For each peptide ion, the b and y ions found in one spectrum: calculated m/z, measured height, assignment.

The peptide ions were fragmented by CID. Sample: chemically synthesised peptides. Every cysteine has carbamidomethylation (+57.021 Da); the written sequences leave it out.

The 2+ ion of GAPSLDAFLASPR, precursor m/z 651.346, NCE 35
(226.119,0.30%) <b3>
(272.172,13.17%) <y2>
(313.151,0.65%) <b4>
(359.204,58.30%) <y3>
(381.219,0.46%) <y7++>
(426.235,5.15%) <b5>
(430.241,16.22%) <y4>
(495.274,0.49%) <y9++>
(541.262,3.33%) <b6>
(543.325,11.26%) <y5>
(587.317,100.00%) <y11++>
(612.299,6.35%) <b7>
(622.835,1.60%) <y12++>
(690.393,10.53%) <y6>
(759.367,7.76%) <b8>
(761.430,7.45%) <y7>
(872.451,12.76%) <b9>
(876.457,18.25%) <y8>
(943.488,64.50%) <b10>
(989.541,2.88%) <y9>
(1030.520,19.41%) <b11>
(1076.573,1.92%) <y10>
(1127.573,0.63%) <b12>
(1173.626,1.23%) <y11>

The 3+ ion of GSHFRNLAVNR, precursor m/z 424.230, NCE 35
(141.563,0.08%) <b3++>
(145.061,1.48%) <b2>
(145.085,1.48%) <y2++>
(175.119,3.46%) <y1>
(194.619,0.43%) <y3++>
(215.098,0.24%) <b4++>
(230.137,0.33%) <y4++>
(282.120,8.32%) <b3>
(289.162,6.49%) <y2>
(293.148,5.02%) <b5++>
(350.170,13.83%) <b6++>
(388.230,32.88%) <y3>
(406.712,58.27%) <b7++>
(429.188,0.83%) <b4>
(442.230,30.68%) <b8++>
(459.267,34.14%) <y4>
(491.764,5.49%) <b9++>
(495.286,100.00%) <y8++>
(548.786,2.90%) <b10++>
(563.815,33.00%) <y9++>
(572.352,6.27%) <y5>
(585.289,1.16%) <b5>
(607.331,1.35%) <y10++>
(686.394,4.70%) <y6>
(699.332,1.51%) <b6>
(812.416,0.30%) <b7>
(883.453,0.63%) <b8>

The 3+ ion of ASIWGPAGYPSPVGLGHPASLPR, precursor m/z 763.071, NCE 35
(272.160,2.94%) <b3>
(272.166,2.94%) <y5++>
(272.172,2.94%) <y2>
(320.692,0.13%) <y6++>
(385.256,0.89%) <y3>
(389.222,2.03%) <y7++>
(417.733,0.60%) <y8++>
(458.240,4.98%) <b4>
(472.288,1.84%) <y4>
(474.275,3.03%) <y9++>
(515.261,12.35%) <b5>
(543.325,1.54%) <y5>
(552.320,1.21%) <y11++>
(600.846,5.98%) <y12++>
(612.314,0.77%) <b6>
(640.378,3.02%) <y6>
(644.362,4.30%) <y13++>
(683.351,2.88%) <b7>
(692.888,44.38%) <y14++>
(740.373,17.74%) <b8>
(774.420,9.12%) <y15++>
(777.437,1.18%) <y7>
(802.931,21.13%) <y16++>
(824.418,4.46%) <b17++>
(834.458,2.28%) <y8>
(838.449,2.29%) <y17++>
(886.976,100.00%) <y18++>
(903.436,9.13%) <b9>
(908.462,1.62%) <b19++>
(915.487,83.50%) <y19++>
(947.542,3.02%) <y9>
(951.979,2.42%) <b20++>
(1000.489,3.13%) <b10>
(1004.564,2.10%) <y10>
(1008.521,9.63%) <b21++>
(1008.526,9.63%) <y20++>
(1057.047,3.54%) <b22++>
(1065.068,2.66%) <y21++>
(1103.632,0.87%) <y11>
(1108.584,0.88%) <y22++>
(1184.573,0.49%) <b12>
(1200.685,2.33%) <y12>
(1283.642,0.44%) <b13>
(1287.717,0.53%) <y13>
(1340.663,0.46%) <b14>
(1384.770,0.52%) <y14>
(1510.769,0.14%) <b16>
(1547.833,0.31%) <y15>

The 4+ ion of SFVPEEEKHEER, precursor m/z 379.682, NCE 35
(175.119,0.19%) <y1>
(217.106,0.26%) <y3++>
(233.458,0.27%) <y5+++>
(235.108,9.33%) <b2>
(276.472,0.75%) <y6+++>
(285.635,2.15%) <y4++>
(304.162,0.44%) <y2>
(319.486,0.84%) <y7+++>
(334.176,1.65%) <b3>
(349.683,1.22%) <y5++>
(362.500,0.76%) <y8+++>
(394.851,35.52%) <y9+++>
(414.204,0.65%) <y6++>
(427.874,100.00%) <y10+++>
(431.229,0.35%) <b4>
(433.204,0.49%) <y3>
(447.870,0.19%) <b11+++>
(473.729,0.03%) <b8++>
(476.897,3.03%) <y11+++>
(478.725,1.15%) <y7++>
(542.259,0.12%) <b9++>
(543.247,2.20%) <y8++>
(560.271,0.16%) <b5>
(570.263,0.49%) <y4>
(591.773,10.17%) <y9++>
(641.307,0.01%) <y10++>
(671.302,0.04%) <b11++>
(689.314,0.07%) <b6>
(698.358,0.01%) <y5>
(818.357,0.04%) <b7>
(827.401,0.01%) <y6>
(956.443,0.01%) <y7>

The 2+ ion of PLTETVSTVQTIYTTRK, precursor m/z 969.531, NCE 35
(303.214,1.31%) <y2>
(312.192,4.92%) <b3>
(404.262,2.82%) <y3>
(441.234,10.33%) <b4>
(505.309,10.79%) <y4>
(542.282,6.99%) <b5>
(555.319,0.93%) <y9++>
(641.350,7.67%) <b6>
(649.359,0.61%) <y11++>
(668.373,47.73%) <y5>
(728.383,4.20%) <b7>
(749.417,8.61%) <y13++>
(781.457,17.92%) <y6>
(813.938,4.84%) <y14++>
(829.430,2.57%) <b8>
(864.462,34.11%) <y15++>
(882.504,33.08%) <y7>
(896.478,8.76%) <b16++>
(1010.563,54.98%) <y8>
(1056.557,2.71%) <b10>
(1109.631,37.92%) <y9>
(1157.605,3.35%) <b11>
(1210.679,32.74%) <y10>
(1297.711,100.00%) <y11>
(1396.779,26.83%) <y12>
(1433.752,1.51%) <b13>
(1497.827,16.58%) <y13>
(1534.800,0.45%) <b14>
(1626.870,4.70%) <y14>
(1635.848,0.92%) <b15>
(1727.917,3.26%) <y15>
(1841.001,0.23%) <y16>

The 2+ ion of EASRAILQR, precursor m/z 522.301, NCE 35
(175.119,19.90%) <y1>
(201.087,1.35%) <b2>
(222.614,0.07%) <b4++>
(258.132,0.16%) <b5++>
(265.176,0.03%) <y4++>
(288.119,0.47%) <b3>
(300.695,0.47%) <y5++>
(303.178,10.13%) <y2>
(371.216,0.68%) <b7++>
(378.746,3.65%) <y6++>
(416.262,30.18%) <y3>
(422.262,6.58%) <y7++>
(435.246,0.83%) <b8++>
(444.220,8.81%) <b4>
(457.780,100.00%) <y8++>
(515.257,3.37%) <b5>
(529.346,14.70%) <y4>
(600.383,38.70%) <y5>
(628.341,12.82%) <b6>
(741.425,19.15%) <b7>
(756.484,0.53%) <y6>
(843.516,0.27%) <y7>
(869.484,29.61%) <b8>
(914.553,0.03%) <y8>

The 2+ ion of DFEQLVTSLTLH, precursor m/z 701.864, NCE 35
(263.103,5.23%) <b2>
(269.161,3.72%) <y2>
(336.190,0.08%) <y6++>
(370.208,30.00%) <y3>
(385.724,0.11%) <y7++>
(392.145,8.36%) <b3>
(442.266,0.42%) <y8++>
(483.293,24.85%) <y4>
(506.295,1.28%) <y9++>
(520.204,10.24%) <b4>
(570.325,51.27%) <y5>
(570.817,51.27%) <y10++>
(633.288,50.88%) <b5>
(644.351,1.13%) <y11++>
(671.372,100.00%) <y6>
(732.356,55.37%) <b6>
(770.441,76.42%) <y7>
(833.404,33.01%) <b7>
(883.525,28.08%) <y8>
(920.436,13.22%) <b8>
(1011.583,15.45%) <y9>
(1033.520,12.94%) <b9>
(1134.568,4.19%) <b10>
(1140.626,5.51%) <y10>
(1247.652,0.54%) <b11>